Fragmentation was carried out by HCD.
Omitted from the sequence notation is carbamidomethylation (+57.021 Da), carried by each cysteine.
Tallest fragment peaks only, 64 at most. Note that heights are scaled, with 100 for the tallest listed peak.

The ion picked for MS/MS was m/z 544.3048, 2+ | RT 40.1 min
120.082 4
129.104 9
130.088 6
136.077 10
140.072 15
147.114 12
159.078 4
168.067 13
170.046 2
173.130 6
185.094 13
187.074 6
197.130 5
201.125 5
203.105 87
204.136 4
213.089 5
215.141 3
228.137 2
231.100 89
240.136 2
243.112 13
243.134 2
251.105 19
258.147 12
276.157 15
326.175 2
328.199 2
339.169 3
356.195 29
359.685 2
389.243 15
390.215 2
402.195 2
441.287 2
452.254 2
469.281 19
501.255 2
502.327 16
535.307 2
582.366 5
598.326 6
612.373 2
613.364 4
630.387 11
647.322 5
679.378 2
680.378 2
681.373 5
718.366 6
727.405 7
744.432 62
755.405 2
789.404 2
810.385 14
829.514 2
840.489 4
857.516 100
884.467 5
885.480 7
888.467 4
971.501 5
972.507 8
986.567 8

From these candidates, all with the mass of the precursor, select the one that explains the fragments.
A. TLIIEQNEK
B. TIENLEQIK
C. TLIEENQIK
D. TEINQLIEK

TEINQLIEK, listed as D. Matched b and y ion counts: 4 for A, 5 for B, 3 for C and 9 for D.

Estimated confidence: 99%
Peak labels:
129.10	y(1)-H2O
130.09	y(1)-NH3
147.11	y(1)
203.11	a(2)
213.09	b(2)-H2O
215.14	internal-EI-CO
228.14	internal-IN
231.10	b(2)
243.11	internal-NQ
243.13	internal-EI
258.15	y(2)-H2O
276.16	y(2)
326.18	b(3)-H2O
356.20	internal-INQ
389.24	y(3)
469.28	internal-INQL
502.33	y(4)
535.31	prec-H2O^2
612.37	y(5)-H2O
613.36	y(5)-NH3
630.39	y(5)
727.41	y(6)-NH3
744.43	y(6)
840.49	y(7)-NH3
857.52	y(7)
986.57	y(8)